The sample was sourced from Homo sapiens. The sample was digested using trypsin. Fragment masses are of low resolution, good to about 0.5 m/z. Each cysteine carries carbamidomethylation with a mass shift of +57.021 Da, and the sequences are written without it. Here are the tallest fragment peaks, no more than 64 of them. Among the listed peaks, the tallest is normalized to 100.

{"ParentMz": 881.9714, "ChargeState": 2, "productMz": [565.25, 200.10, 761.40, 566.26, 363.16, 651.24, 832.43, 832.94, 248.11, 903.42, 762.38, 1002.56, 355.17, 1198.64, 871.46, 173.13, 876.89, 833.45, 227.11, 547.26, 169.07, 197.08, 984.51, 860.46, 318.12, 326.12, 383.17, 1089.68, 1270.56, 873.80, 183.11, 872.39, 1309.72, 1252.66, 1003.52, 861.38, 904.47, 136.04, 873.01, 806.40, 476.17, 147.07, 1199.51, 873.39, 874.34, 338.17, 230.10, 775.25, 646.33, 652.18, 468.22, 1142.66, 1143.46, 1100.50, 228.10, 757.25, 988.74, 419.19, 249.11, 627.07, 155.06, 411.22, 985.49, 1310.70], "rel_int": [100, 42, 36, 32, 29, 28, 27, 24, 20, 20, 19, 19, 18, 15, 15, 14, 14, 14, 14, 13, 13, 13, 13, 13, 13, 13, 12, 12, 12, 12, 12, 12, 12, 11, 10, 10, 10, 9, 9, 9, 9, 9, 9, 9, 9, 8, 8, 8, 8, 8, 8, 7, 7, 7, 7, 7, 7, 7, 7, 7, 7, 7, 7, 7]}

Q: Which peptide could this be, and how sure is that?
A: VPEQGYTKVPVPGYTK, near certain

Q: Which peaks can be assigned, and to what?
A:
  136.04 imm Y
  147.07 y1+
  169.07 a2+
  197.08 b2+
  230.10 y2-H2O+
  248.11 y2+
  326.12 b3+
  411.22 y3+
  468.22 y4+
  547.26 y5-H2O+
  565.25 y5+
  566.26 y5+ isotope
  627.07 y11++
  757.25 b7-H2O+
  761.40 y7+
  762.38 y7+ isotope
  775.25 b7+
  832.43 y15++
  860.46 y8+
  873.01 precursor-H2O++
  903.42 b8+
  904.47 b8+ isotope
  984.51 b9-H2O+
  988.74 y9+
  1002.56 b9+
  1003.52 b9+ isotope
  1089.68 y10+
  1198.64 b11+
  1199.51 b11+ isotope
  1252.66 y11+
  1309.72 y12+
  1310.70 y12+ isotope

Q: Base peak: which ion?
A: m/z 565.25: y5+, the last 5 residues (PGYTK), charge 1+.

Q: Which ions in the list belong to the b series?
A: b2, b3, b7, b8, b9 and b11.

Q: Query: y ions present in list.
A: y1, y2, y3, y4, y5, y7, y8, y9, y10, y11, y12 and y15.

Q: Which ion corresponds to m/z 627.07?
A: The signal at m/z 627.07 corresponds to y11++, namely the last 11 residues (YTKVPVPGYTK), charge 2+.